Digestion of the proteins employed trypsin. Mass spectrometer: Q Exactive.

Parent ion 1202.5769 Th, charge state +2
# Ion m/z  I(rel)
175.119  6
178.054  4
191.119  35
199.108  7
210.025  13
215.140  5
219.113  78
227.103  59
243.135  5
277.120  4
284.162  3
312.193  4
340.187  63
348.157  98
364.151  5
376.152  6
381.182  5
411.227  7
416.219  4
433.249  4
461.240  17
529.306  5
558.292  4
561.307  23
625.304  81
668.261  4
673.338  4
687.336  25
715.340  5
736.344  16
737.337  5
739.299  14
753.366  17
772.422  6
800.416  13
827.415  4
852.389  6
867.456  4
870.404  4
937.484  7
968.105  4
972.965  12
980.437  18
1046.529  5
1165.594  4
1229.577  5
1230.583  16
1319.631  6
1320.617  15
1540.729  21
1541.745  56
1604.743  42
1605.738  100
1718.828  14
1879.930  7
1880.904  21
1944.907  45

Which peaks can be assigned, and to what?
348.16 = b3, 625.30 = y5, 219.11 = b2, 340.19 = int ELP, 227.10 = int PE, 1604.74 = y13, 191.12 = a2, 687.34 = b6, 561.31 = y5-CH4SO, 1540.73 = y13-CH4SO, 461.24 = b4, 753.37 = y6, 736.34 = y6-NH3, 1320.62 = b11-H2O, 739.30 = int PYDYEA, 800.42 = b7, 937.48 = y8, 199.11 = int PE-CO, 772.42 = a7, 376.15 = int PYD, 215.14 = int EL-CO, 381.18 = y3, 243.14 = int EL, 364.15 = y3-NH3, 1229.58 = y10, 433.25 = a4, 668.26 = int PYDYE, 277.12 = int FE, 1165.59 = y10-CH4SO, 558.29 = b5

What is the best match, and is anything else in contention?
{"AFELPELPYDYEALQPFM[+15.9949]SK": "high"}

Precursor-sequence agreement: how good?
Expected m/z 1202.5745; deviation +2.0 ppm.

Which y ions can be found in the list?
y3, y5, y6, y8, y10 and y13.

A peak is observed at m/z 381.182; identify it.
That's y3 at m/z 381.182, in other words the last 3 residues (MSK), charge 1+.